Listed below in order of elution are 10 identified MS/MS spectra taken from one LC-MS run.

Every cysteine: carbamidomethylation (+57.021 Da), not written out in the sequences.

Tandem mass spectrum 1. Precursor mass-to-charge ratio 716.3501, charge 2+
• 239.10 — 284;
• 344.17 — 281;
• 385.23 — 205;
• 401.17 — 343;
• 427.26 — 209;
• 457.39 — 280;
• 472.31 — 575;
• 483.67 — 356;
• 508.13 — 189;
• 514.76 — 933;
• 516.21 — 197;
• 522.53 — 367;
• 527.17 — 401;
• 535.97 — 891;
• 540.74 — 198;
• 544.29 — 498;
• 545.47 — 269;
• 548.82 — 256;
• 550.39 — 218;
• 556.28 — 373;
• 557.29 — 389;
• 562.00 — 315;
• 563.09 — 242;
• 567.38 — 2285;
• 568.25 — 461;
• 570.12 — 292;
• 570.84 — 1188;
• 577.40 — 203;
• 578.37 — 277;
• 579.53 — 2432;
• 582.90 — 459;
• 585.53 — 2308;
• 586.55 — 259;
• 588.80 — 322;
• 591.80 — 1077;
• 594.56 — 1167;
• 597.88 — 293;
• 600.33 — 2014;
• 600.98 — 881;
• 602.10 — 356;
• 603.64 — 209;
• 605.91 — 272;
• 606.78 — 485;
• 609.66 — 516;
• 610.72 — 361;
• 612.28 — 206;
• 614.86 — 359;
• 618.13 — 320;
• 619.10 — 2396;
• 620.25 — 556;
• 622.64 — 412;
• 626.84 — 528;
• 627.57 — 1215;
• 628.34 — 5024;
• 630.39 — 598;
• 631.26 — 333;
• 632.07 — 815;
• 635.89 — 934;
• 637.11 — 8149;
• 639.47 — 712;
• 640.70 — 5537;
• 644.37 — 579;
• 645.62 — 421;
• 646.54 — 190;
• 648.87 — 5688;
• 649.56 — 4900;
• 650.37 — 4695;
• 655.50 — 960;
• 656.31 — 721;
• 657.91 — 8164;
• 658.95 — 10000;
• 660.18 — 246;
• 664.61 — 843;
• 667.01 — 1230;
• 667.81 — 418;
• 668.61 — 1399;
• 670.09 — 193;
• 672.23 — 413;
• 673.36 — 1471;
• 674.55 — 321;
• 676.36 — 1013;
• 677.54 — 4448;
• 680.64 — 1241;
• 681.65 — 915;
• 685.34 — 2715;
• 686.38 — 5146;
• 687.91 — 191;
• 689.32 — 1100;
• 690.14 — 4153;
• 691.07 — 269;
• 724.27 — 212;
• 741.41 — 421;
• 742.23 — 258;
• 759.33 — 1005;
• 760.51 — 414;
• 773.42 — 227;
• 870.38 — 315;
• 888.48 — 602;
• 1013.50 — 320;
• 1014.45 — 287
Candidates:
  DERTQEERNRV (99%)
Calculated monoisotopic mass: 1430.6862 Da
Mass error: -0.4 ppm
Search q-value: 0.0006
From protein: 26S proteasome regulatory subunit 4 homolog (mts2, P36612)
Protein positions: 96-106
Residues whose order the peaks leave open: T4-Q5, R8-R10
Interpreted peaks:
658.95,y10^2
657.91,b10^2
585.53,y9-H2O^2
673.36,y5
594.56,y9^2
759.33,b6
888.48,b7
630.39,b5
544.29,y4
741.41,b6-H2O
760.51,b6 isotope
401.17,b3
674.55,y5 isotope
1013.50,y8-H2O
870.38,b7-H2O
612.28,b5-H2O

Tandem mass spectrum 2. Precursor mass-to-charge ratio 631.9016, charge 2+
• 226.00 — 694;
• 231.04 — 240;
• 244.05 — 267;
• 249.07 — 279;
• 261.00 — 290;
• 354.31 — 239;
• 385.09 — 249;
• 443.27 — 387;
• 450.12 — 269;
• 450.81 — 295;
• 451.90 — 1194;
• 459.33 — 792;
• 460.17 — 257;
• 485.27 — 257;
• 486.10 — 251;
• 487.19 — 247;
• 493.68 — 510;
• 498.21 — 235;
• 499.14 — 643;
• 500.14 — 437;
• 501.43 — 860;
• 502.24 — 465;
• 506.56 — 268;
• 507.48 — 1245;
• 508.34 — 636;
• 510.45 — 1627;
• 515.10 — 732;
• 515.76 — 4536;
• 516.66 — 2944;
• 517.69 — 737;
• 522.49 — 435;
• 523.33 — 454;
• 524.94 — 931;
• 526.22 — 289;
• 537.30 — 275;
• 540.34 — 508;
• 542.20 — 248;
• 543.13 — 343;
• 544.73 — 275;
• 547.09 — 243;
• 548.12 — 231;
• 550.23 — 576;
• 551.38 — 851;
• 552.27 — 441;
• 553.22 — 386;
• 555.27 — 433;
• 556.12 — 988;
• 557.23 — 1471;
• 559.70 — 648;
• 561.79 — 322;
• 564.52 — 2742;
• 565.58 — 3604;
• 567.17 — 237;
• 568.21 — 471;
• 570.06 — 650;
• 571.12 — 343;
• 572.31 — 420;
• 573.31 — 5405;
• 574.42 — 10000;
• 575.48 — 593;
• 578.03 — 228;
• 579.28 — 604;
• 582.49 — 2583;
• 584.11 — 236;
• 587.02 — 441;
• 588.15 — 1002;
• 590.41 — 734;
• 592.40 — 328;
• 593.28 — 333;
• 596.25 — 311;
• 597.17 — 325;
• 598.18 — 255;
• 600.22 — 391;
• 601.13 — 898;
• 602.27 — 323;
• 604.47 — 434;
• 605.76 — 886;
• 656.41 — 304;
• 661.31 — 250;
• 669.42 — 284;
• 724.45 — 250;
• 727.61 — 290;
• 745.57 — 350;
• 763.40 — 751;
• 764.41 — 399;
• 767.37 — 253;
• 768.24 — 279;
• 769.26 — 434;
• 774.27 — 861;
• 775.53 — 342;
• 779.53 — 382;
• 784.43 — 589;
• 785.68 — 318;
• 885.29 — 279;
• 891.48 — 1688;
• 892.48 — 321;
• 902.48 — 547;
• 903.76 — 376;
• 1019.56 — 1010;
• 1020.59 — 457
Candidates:
  DKKKRKTFLV (99%)
Calculated monoisotopic mass: 1261.7870 Da
Mass error: +1.3 ppm
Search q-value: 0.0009
From protein: Putative glycine dehydrogenase (decarboxylating), mitochondrial (gcv2, Q09785)
Protein positions: 226-235
Residues whose order the peaks leave open: T7-F8
Interpreted peaks:
574.42,y9^2
573.31,b9^2
565.58,y9-H2O^2
891.48,y7
510.45,y8^2
1019.56,y8
501.43,y8-H2O^2
763.40,y6
226.00,b2-H2O
784.43,b6
1020.59,y8 isotope
764.41,y6 isotope
892.48,y7 isotope
656.41,b5
244.05,b2
767.37,b6-NH3
231.04,y2

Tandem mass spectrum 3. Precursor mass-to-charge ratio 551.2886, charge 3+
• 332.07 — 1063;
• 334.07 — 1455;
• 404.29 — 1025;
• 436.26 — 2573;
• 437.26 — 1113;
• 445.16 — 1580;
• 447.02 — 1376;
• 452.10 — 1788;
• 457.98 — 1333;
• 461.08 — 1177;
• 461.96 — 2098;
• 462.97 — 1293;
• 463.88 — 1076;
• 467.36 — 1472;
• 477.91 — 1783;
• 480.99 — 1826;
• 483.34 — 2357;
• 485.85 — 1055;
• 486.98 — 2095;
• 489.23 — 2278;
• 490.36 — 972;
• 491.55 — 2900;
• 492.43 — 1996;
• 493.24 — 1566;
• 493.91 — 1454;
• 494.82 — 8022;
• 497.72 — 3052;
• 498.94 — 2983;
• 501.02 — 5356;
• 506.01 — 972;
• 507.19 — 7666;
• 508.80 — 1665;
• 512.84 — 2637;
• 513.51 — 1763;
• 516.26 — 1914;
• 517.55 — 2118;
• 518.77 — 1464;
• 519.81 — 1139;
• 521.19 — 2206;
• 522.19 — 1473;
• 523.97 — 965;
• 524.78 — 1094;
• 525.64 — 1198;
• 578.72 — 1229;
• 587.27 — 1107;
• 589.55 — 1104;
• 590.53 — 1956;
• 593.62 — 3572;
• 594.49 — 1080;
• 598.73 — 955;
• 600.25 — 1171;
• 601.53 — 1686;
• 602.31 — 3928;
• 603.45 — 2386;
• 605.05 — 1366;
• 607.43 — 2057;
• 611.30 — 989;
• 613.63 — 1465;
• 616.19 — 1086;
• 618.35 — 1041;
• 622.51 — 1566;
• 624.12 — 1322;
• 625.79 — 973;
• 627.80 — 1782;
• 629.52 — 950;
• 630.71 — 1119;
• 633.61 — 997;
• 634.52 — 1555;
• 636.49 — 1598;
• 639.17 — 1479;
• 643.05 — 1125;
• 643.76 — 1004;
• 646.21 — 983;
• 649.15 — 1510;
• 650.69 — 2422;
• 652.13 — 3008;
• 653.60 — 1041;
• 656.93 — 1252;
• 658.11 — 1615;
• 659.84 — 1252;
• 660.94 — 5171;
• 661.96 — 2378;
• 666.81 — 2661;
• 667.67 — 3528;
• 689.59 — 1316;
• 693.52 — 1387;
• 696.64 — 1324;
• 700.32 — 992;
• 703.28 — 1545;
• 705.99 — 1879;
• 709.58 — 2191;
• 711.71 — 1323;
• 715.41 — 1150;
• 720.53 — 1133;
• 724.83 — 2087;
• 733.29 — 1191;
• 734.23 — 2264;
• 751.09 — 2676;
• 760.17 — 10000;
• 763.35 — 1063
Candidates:
  DAFIKKLDKSSSPTD (99%)
Calculated monoisotopic mass: 1650.8465 Da
Mass error: -1.5 ppm
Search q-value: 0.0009
From protein: TPR repeat-containing protein P27G11.02 (SPAP27G11.02, Q9P7N6)
Protein positions: 342-356
Residues whose order the peaks leave open: D1-F3, I4-S12, P13-T14
Interpreted peaks:
760.17,b14^2
660.94,b12^2
334.07,b3
332.07,y3

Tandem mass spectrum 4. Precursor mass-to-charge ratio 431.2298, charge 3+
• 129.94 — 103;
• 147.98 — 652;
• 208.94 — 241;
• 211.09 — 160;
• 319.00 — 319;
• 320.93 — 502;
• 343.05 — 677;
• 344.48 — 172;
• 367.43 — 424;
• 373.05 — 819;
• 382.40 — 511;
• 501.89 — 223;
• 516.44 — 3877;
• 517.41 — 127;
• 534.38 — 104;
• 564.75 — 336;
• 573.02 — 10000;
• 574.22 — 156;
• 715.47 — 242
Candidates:
  DRVLRYNNIE (90%)
Calculated monoisotopic mass: 1290.6680 Da
Mass error: -0.4 ppm
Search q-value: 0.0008
From protein: Ornithine aminotransferase car2 (car2, Q9P7L5)
Protein positions: 185-194
Residues whose order the peaks leave open: D1-R5, Y6-N8
Interpreted peaks:
573.02,b9^2
516.44,b8^2
147.98,y1
382.40,b9^3
320.93,b5^2
501.89,y8-H2O^2

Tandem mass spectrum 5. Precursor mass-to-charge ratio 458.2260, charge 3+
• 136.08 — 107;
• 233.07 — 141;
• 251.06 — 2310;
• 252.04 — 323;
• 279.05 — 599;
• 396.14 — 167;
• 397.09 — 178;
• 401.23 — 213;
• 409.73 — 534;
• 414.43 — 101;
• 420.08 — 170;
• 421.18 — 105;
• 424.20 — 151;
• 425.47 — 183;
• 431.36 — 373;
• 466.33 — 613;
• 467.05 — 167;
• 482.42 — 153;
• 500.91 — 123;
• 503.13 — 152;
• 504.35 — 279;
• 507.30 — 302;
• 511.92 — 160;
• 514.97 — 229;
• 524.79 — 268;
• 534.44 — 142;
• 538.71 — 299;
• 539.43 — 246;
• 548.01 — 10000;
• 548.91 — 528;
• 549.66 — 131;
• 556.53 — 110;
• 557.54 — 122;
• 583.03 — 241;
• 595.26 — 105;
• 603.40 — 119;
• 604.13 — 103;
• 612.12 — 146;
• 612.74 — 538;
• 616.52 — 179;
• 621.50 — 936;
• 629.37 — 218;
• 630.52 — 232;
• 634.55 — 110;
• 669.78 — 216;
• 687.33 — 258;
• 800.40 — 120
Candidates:
  DYYLGKKEDEL (99%)
Calculated monoisotopic mass: 1371.6558 Da
Mass error: +0.3 ppm
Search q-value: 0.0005
From protein: Ribonucleoside-diphosphate reductase small chain (suc22, P36603)
Protein positions: 54-64
Residues whose order the peaks leave open: G5-E10
Interpreted peaks:
548.01,y9^2
251.06,a2
621.50,b10^2
466.33,y8^2
279.05,b2
409.73,y7^2
629.37,y10^2

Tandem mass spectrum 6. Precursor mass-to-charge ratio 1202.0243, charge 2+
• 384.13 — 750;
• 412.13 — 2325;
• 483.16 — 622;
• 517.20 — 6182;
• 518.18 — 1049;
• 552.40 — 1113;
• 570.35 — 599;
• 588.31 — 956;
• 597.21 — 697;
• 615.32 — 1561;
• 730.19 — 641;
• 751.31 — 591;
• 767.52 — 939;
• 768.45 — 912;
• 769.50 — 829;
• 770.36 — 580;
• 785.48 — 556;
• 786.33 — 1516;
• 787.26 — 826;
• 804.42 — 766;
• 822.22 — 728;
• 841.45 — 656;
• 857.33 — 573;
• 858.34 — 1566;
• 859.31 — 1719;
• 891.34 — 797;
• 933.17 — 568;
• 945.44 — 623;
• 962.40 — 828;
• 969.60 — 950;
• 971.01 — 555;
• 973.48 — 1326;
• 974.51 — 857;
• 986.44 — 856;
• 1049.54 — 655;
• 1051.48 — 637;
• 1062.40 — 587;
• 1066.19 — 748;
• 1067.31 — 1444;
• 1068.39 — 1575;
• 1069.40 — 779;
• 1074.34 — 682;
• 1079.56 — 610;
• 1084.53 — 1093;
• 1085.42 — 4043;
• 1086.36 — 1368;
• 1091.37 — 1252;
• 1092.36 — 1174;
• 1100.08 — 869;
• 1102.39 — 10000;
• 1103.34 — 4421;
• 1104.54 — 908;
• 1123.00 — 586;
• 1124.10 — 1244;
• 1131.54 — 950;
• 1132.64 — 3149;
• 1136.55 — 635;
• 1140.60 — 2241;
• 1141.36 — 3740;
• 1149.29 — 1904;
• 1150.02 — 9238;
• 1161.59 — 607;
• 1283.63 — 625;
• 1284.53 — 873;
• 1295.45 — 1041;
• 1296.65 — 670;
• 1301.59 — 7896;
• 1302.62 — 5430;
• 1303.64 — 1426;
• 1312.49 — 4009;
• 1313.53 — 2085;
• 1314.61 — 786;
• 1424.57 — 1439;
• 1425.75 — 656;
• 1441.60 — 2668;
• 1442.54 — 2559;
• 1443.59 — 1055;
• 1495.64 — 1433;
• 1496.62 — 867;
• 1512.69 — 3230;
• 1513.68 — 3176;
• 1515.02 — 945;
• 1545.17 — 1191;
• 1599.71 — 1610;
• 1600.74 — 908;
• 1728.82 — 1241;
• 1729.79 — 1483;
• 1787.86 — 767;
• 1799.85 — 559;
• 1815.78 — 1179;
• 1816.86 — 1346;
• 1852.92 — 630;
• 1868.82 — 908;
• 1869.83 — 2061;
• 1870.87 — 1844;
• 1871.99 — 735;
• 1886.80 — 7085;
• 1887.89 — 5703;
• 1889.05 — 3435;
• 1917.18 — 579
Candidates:
  DENEKNENEPIEASESAPTNVS (99%)
Calculated monoisotopic mass: 2402.0357 Da
Mass error: -0.7 ppm
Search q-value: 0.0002
From protein: Single-stranded TG1-3 DNA-binding protein (tcg1, Q9HEQ9)
Protein positions: 303-324
Residues whose order the peaks leave open: D1-K5, P10-I11, P18-N20, V21-S22
Interpreted peaks:
1102.39,b9
1301.59,y13
1886.80,b17
517.20,y5
1887.89,b17 isotope
1302.62,y13 isotope
1103.34,b9 isotope
1085.42,b9-NH3
1312.49,b11
1512.69,b13
1513.68,b13 isotope
1441.60,b12
1442.54,b12 isotope
1313.53,b11 isotope
1869.83,b17-NH3
1870.87,b17-NH3 isotope
859.31,b7
1599.71,b14
786.33,y8-H2O
1729.79,b15 isotope
1424.57,b12-NH3
1495.64,b13-NH3
1086.36,b9-NH3 isotope
1816.86,b16 isotope
973.48,b8
1091.37,y11
1728.82,b15
1815.78,b16
1084.53,b9-H2O
518.18,y5 isotope
1295.45,b11-NH3
588.31,y6
1600.74,b14 isotope
1868.82,b17-H2O
1284.53,y13-NH3 or a11
1100.08,b20^2
1496.62,b13-NH3 isotope
974.51,b8 isotope
962.40,y10
787.26,y8-H2O isotope
891.34,y9
1787.86,y17
804.42,y8
1296.65,b11-NH3 isotope
841.45,b7-H2O
1425.75,b12-NH3 isotope
730.19,b6
1283.63,y13-H2O
570.35,y6-H2O

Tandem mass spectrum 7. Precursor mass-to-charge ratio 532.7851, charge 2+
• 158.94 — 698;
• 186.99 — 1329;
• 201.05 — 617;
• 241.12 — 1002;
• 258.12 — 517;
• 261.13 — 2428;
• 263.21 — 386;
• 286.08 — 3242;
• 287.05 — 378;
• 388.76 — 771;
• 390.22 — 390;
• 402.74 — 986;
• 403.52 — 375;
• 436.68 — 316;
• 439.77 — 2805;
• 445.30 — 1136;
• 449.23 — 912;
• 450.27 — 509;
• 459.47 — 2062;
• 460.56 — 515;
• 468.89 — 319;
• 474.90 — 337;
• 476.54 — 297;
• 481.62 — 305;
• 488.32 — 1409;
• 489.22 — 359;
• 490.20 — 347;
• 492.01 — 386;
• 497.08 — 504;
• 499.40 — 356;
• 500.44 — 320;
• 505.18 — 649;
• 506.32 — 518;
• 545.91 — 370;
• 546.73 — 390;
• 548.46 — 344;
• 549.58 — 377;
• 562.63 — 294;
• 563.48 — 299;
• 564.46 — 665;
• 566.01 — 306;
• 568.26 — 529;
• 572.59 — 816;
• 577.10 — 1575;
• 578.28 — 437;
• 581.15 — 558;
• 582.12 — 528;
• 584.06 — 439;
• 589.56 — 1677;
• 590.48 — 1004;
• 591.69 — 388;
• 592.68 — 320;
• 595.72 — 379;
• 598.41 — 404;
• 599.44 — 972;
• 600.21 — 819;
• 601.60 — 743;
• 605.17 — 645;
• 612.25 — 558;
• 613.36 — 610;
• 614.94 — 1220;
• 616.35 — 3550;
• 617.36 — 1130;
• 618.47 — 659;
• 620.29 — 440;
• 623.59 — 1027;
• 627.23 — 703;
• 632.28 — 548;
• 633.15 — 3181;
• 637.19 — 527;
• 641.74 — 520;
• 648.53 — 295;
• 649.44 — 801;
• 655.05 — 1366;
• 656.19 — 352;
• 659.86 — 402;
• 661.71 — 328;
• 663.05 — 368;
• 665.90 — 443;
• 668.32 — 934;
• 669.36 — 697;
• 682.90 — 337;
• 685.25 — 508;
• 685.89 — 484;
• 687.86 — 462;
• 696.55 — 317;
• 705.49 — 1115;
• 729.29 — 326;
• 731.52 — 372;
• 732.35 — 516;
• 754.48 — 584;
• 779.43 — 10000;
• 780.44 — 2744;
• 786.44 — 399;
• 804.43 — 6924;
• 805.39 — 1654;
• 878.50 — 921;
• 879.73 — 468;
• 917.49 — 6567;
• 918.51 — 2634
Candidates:
  DAVYQKVIE (99%)
Calculated monoisotopic mass: 1063.5550 Da
Mass error: +0.6 ppm
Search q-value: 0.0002
From protein: Pentafunctional AROM polypeptide (aro1, Q9P7R0)
Protein positions: 1565-1573
Residues whose order the peaks leave open: D1-A2
Interpreted peaks:
779.43,y6
804.43,b7
917.49,b8
616.35,y5
286.08,b3
439.77,y7^2
780.44,y6 isotope
918.51,b8 isotope
261.13,y2
459.47,b8^2
805.39,b7 isotope
577.10,b5
488.32,y4
186.99,b2
617.36,y5 isotope
705.49,b6
402.74,b7^2
878.50,y7
449.23,b4
258.12,a3
578.28,b5 isotope
598.41,y5-H2O
786.44,b7-H2O
489.22,y4 isotope

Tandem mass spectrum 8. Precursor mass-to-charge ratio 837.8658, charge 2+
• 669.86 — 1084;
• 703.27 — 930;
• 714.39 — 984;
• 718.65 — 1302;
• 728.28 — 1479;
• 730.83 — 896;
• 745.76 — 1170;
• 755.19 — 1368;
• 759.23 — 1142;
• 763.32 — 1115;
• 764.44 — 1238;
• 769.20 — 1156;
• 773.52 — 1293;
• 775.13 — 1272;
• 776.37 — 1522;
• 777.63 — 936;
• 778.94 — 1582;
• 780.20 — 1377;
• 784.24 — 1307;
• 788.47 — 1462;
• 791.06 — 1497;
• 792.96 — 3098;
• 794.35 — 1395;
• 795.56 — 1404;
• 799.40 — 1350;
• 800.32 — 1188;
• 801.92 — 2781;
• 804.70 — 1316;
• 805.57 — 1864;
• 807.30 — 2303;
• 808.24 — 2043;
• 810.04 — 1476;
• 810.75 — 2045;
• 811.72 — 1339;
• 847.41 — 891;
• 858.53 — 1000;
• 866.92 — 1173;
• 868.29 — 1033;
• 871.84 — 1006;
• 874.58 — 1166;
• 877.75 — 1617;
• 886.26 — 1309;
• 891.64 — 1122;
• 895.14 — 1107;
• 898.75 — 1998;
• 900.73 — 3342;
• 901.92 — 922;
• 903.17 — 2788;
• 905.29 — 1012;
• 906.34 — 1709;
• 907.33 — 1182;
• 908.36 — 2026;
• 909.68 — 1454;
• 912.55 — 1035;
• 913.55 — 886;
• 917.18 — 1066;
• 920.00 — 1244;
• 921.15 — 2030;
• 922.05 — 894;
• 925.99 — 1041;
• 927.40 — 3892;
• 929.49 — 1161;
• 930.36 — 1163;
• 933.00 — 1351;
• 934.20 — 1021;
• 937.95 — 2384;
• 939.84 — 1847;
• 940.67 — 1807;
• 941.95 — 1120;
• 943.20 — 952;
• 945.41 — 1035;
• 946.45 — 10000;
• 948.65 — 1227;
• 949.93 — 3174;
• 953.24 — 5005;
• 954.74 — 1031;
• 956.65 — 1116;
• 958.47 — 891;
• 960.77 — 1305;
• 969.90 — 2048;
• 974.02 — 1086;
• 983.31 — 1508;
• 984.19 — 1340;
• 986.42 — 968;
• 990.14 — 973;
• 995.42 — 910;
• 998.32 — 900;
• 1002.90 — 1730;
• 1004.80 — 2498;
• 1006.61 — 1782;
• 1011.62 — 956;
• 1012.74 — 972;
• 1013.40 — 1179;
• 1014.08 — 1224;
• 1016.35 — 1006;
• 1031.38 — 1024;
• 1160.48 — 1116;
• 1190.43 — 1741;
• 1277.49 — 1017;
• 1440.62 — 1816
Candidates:
  DNATLEMATSRSYSE (90%)
Calculated monoisotopic mass: 1673.7203 Da
Mass error: -1.9 ppm
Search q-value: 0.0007
From protein: Putative xanthine/uracil permease C887.17 (SPBC887.17, O94300)
Protein positions: 550-564
Residues whose order the peaks leave open: D1-L5, A8-T9, S10-R11, S14-E15
Interpreted peaks:
900.73,y8
1440.62,b13
1190.43,b11
728.28,y6
1160.48,y10
1031.38,y9
1277.49,b12
901.92,y8 isotope

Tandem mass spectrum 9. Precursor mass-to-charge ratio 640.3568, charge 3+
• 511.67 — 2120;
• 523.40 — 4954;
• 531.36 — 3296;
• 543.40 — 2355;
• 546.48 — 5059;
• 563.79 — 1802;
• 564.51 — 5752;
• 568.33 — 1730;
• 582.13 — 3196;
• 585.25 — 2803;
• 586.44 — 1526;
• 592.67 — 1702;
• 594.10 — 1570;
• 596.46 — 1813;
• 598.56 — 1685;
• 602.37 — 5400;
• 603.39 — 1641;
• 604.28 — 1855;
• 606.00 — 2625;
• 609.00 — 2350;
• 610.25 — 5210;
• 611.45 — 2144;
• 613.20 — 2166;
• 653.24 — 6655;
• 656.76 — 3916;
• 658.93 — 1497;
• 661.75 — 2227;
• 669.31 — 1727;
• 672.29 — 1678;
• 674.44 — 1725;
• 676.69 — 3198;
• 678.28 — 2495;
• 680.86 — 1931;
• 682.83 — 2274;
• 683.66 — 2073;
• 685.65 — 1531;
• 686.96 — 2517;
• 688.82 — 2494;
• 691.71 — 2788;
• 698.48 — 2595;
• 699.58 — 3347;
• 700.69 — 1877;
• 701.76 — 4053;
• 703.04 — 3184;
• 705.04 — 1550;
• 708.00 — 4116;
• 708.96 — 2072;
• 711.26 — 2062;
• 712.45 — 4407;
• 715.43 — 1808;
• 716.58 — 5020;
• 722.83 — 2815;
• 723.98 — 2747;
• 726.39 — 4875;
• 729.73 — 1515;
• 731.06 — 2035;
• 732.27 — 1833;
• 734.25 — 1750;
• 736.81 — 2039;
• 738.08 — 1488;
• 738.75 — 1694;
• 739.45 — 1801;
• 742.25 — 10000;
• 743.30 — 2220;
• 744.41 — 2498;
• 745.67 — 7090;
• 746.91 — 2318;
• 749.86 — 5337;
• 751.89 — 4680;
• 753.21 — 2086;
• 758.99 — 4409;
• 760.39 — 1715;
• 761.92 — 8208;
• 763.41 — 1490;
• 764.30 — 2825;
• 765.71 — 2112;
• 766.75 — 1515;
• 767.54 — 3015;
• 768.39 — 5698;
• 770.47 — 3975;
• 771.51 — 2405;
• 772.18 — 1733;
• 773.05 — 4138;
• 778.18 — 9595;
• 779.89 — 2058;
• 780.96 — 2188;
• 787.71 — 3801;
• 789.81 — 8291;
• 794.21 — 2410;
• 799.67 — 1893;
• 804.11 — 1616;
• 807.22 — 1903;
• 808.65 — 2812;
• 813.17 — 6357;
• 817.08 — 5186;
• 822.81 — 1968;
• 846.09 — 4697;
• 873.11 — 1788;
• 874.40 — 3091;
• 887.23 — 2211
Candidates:
  DLGTKMIDSLTKEKVLAG (99%)
Calculated monoisotopic mass: 1918.0445 Da
Mass error: +2.1 ppm
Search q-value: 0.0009
From protein: RuvB-like helicase 2 (rvb2, O94692)
Protein positions: 167-184
Residues whose order the peaks leave open: D1-L2, G3-K5, M6-D8, S9-T11, K12-L16, A17-G18
Interpreted peaks:
523.40,y10^2
846.09,y16^2
703.04,y13^2
874.40,b8
744.41,y7
887.23,b16^2

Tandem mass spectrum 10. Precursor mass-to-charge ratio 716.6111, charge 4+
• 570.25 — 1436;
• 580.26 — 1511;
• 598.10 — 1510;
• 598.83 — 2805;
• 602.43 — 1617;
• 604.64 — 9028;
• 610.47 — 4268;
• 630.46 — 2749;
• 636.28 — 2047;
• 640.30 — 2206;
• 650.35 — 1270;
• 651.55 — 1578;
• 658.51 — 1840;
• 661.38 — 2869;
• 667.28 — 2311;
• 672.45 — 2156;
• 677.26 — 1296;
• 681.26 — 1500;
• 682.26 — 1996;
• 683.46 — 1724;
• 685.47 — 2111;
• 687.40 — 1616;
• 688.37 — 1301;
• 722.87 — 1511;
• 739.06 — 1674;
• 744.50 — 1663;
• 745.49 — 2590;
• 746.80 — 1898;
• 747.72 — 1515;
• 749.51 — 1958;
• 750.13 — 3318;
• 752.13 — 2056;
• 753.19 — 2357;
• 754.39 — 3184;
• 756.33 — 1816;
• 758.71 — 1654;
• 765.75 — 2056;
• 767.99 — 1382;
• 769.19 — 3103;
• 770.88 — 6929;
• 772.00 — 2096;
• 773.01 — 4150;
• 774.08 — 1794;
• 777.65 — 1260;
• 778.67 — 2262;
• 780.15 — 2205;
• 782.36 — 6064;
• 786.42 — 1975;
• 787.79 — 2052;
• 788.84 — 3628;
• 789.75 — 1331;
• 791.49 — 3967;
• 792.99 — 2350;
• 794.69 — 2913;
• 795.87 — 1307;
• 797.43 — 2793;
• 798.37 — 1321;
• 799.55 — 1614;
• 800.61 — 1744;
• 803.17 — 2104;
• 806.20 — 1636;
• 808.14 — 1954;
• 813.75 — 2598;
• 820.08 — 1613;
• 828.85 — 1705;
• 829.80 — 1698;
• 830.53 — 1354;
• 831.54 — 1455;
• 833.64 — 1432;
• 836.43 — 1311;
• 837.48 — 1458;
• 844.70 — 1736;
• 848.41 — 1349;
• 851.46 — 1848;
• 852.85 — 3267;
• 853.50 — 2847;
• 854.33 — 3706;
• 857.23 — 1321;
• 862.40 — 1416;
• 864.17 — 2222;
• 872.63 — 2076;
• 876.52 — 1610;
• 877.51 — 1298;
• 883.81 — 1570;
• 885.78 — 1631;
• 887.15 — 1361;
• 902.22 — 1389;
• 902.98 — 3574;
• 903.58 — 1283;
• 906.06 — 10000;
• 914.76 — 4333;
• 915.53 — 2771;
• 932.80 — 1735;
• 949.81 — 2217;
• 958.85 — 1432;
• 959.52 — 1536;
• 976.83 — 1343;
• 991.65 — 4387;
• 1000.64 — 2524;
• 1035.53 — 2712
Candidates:
  DDKLVTLSYPQISKYFTFSPFEHT (95%)
Calculated monoisotopic mass: 2862.4116 Da
Mass error: +1.3 ppm
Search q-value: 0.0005
From protein: NAD-capped RNA hydrolase (SPBC1778.03c, Q9Y7J0)
Protein positions: 63-86
Residues whose order the peaks leave open: D1-T6, L7-Y9, P10-T24
Interpreted peaks:
914.76,y15^2
610.47,y15^3
1035.53,b9
672.45,b6

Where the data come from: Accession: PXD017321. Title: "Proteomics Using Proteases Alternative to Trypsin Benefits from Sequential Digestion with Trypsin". Source species: Schizosaccharomyces pombe OY26. Instrument: LTQ Orbitrap Elite (fragmentation by CID). Fragment tolerance: 0.5 m/z.